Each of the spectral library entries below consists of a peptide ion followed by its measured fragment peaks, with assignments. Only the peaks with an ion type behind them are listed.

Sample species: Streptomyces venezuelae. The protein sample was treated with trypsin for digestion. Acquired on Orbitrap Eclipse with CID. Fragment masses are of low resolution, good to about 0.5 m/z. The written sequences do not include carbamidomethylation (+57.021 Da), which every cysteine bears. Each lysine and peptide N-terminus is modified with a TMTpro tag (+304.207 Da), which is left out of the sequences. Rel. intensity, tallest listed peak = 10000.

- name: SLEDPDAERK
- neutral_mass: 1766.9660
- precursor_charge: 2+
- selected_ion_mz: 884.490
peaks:
• 451.31	244 <y1>
• 505.45	341 <b2>
• 510.37	1848 <y6 2+>
• 607.52	363 <y2>
• 634.46	558 <b3>
• 659.41	265 <b9 2+>
• 749.53	8530 <b4>
• 807.59	3000 <y4>
• 875.56	1425 <prec-H2O 2+>
• 961.56	2000 <b6>
• 1019.70	10000 <y6>
• 1020.55	657 <y6 iso1>
• 1134.76	546 <y7>
• 1161.68	506 <b8>
• 1317.78	451 <b9>
• 1376.83	483 <y9>
//
Confidence: very strong

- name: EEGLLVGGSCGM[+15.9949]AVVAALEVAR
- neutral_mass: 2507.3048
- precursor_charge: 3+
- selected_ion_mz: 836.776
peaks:
• 474.32	3755 <y4>
• 587.37	1749 <y5>
• 658.55	2943 <y6>
• 725.64	1289 <y14 2+>
• 729.52	3881 <y7>
• 730.61	1429 <y7 iso1>
• 733.51	1605 <b4>
• 756.11	2298 <b12 2+>
• 791.54	1869 <b13 2+>
• 841.20	1385 <b14 2+>
• 846.61	2660 <b5>
• 890.68	4626 <b15 2+>
• 926.32	5046 <b16 2+>
• 945.74	10000 <b6>
• 946.61	2718 <b6 iso1>
• 961.77	5141 <b17 2+>
• 1002.66	1252 <b7>
• 1059.66	1398 <b8>
• 1202.79	1307 <y12>
//
Confidence: very strong

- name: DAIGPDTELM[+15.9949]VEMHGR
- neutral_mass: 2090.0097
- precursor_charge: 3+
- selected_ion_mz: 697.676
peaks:
• 369.32	2870 <y3>
• 487.92	4595 <b7 2+>
• 491.35	2306 <b2>
• 494.96	3384 <y8 2+>
• 500.30	5231 <y4>
• 501.38	1991 <y4 iso1>
• 543.48	6767 <b8-H2O 2+>
• 552.43	3101 <b8 2+>
• 604.46	10000 <b3>
• 605.41	1930 <b3 iso1>
• 609.01	4036 <b9 2+>
• 629.39	5603 <y5>
• 630.44	1848 <y5 iso1>
• 661.48	6437 <b4>
• 662.59	2585 <b4 iso1>
• 682.59	3299 <b10 2+>
• 716.02	1858 <y12 2+>
• 728.40	5269 <y6>
• 744.64	3617 <y13 2+>
• 836.77	2223 <y15 2+>
• 873.52	3928 <b6>
• 875.46	5118 <y7>
• 876.48	2385 <y7 iso1>
• 930.72	3652 <b14 2+>
• 959.26	2491 <b15 2+>
• 988.61	3949 <y8>
• 1103.67	4529 <b8>
• 1104.69	1967 <b8 iso1>
• 1216.75	1970 <b9>
//
Confidence: very strong

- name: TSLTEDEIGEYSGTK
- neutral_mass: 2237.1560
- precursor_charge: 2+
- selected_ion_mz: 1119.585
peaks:
• 451.40	2837 <y1>
• 609.43	3062 <y3>
• 696.49	4631 <y4>
• 836.54	2761 <b5>
• 859.63	5771 <y5>
• 860.61	4031 <y5 iso1>
• 951.60	8857 <b6>
• 952.63	6660 <b6 iso1>
• 988.67	2335 <y6>
• 1045.69	10000 <y7>
• 1080.62	6152 <b7>
• 1158.88	2759 <y8>
• 1193.76	6895 <b8>
• 1250.80	2446 <b9>
• 1251.84	1742 <b9 iso1>
• 1287.83	6509 <y9>
• 1379.80	4270 <b10>
• 1402.83	4124 <y10>
• 1542.85	2496 <b11>
• 1629.91	1898 <b12>
• 1632.95	1902 <y12>
//
Confidence: very strong

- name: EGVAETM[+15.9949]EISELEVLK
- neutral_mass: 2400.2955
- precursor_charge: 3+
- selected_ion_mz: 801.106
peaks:
• 451.41	6357 <y1>
• 452.38	1790 <y1 iso1>
• 546.48	265 <y2-H2O>
• 564.44	4844 <y2>
• 565.45	1903 <y2 iso1>
• 584.58	529 <b8 2+>
• 641.17	2386 <b9 2+>
• 663.54	1333 <y3>
• 664.56	433 <y3 iso1>
• 675.58	323 <b10-H2O 2+>
• 684.60	497 <b10 2+>
• 740.20	808 <b11-H2O 2+>
• 775.48	309 <y4-NH3>
• 790.47	265 <b5>
• 792.55	782 <y4>
• 870.29	4858 <b13 2+>
• 871.01	2529 <y12 2+>
• 905.77	244 <y5>
• 906.53	311 <y13 2+>
• 919.93	10000 <b14 2+>
• 976.45	6377 <b15 2+>
• 1280.72	507 <b9>
//
Confidence: very strong